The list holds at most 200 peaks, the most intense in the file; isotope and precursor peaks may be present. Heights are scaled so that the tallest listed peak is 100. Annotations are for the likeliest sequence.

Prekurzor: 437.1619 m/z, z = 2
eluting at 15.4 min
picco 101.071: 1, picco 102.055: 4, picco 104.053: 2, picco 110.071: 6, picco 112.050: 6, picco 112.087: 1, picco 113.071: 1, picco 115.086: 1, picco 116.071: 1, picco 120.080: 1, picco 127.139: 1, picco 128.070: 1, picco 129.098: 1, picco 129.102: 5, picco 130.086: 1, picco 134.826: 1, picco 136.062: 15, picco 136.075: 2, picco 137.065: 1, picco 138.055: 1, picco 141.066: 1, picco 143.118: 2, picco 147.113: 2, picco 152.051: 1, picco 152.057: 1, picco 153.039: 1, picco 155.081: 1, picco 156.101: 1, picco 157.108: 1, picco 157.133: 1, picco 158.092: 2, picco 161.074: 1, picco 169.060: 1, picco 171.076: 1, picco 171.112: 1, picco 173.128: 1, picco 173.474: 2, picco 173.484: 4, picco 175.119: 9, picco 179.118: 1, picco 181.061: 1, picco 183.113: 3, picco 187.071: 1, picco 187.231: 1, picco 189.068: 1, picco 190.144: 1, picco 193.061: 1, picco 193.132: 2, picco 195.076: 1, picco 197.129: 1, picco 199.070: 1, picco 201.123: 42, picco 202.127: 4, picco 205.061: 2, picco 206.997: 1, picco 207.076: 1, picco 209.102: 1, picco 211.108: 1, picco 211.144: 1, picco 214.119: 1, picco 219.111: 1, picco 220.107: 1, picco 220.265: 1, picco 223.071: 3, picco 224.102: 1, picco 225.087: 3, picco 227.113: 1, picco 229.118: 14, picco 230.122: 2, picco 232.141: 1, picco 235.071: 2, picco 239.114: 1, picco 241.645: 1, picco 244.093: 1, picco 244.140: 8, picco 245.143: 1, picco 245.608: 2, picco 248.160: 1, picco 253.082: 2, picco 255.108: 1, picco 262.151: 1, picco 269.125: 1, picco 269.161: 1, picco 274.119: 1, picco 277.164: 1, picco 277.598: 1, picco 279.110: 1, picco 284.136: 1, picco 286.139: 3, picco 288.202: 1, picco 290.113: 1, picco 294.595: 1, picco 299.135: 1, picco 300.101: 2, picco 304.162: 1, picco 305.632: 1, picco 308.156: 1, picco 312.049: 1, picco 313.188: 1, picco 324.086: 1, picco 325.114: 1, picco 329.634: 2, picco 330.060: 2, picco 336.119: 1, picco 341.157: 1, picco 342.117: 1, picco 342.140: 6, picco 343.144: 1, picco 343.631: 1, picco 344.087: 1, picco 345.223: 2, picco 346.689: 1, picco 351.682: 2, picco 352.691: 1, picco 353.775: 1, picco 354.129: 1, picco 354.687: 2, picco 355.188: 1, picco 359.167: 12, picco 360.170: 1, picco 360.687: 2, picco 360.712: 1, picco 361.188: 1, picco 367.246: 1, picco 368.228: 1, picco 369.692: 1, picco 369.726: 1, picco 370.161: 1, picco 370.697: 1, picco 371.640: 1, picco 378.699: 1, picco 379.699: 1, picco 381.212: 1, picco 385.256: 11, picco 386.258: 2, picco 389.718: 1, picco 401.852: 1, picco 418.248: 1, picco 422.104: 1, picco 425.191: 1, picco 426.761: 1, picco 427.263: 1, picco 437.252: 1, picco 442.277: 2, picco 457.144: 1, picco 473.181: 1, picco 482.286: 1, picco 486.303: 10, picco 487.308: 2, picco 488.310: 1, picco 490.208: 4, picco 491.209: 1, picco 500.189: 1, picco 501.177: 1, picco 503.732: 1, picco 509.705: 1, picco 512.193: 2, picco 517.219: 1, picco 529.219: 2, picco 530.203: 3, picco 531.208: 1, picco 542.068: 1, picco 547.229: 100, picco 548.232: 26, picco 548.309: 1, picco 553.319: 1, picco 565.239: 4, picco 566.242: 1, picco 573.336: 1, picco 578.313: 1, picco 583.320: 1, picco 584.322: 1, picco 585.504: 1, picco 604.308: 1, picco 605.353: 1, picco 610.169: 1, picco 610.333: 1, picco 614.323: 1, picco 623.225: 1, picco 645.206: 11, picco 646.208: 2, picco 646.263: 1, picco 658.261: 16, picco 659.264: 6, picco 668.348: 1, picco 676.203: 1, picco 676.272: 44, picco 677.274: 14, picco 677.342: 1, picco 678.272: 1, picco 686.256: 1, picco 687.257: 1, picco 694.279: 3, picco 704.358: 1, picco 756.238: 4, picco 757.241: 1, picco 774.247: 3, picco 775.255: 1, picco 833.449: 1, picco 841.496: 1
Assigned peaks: 175.119: y1 +R, 342.117: y2 +S[+79.9663], 457.144: y3 +D, 294.595: y4^2 +M, 645.206: y5 +G, 774.247: y6 +E, 229.118: b2 +VE, 286.139: b3 +G, 157.108: y1-H2O, 158.092: y1-NH3, 244.140: y2-H3PO4, 359.167: y3-H3PO4, 490.208: y4-H3PO4, 245.608: y4-H3PO4^2, 547.229: y5-H3PO4, 274.119: y5-H3PO4^2, 676.272: y6-H3PO4, 756.238: y6-H2O, 211.108: b2-H2O, 201.123: a2, 161.074: int(GM-CO), 169.060: int(EG-H2O), 187.071: int(EG), 189.068: int(GM), 102.055: immonium E, 104.053: immonium M, 112.087: immonium R-NH3, 202.127: a2 13C, 230.122: b2 13C, 245.143: y2-H3PO4 13C, 360.170: y3-H3PO4 13C, 491.209: y4-H3PO4 13C, 548.232: y5-H3PO4 13C, 646.208: y5 13C, 677.274: y6-H3PO4 13C, 678.272: y6-H3PO4 13C2, 757.241: y6-H2O 13C, 775.255: y6 13C
Peptide call: VEGMDS[+79.9663]R (confident, 99%)
Modified residues: phosphorylation on S6
Precursor mass error: -0.8 ppm
Intensity explained: 59%
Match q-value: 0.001
Protein: Elongation factor G (fusA, T0BZT0)
Position in protein: 628-634
Taxon: Alicyclobacillus acidoterrestris
Stretches of unproven order: none

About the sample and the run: Source species: Alicyclobacillus acidoterrestris. The study asks how the juice-spoilage bacterium Alicyclobacillus acidoterrestris responds to acid stress at the level of protein phosphorylation. Log-phase cells were moved into medium at pH 2.0, 2.5, 3.0 or 4.0 (control) for 20 or 60 minutes and analysed by quantitative phosphoproteomics. Experimental condition: material: cells; medium: AAM medium. Digested with trypsin. MS2 spectra: HCD, acquired on Q Exactive HF.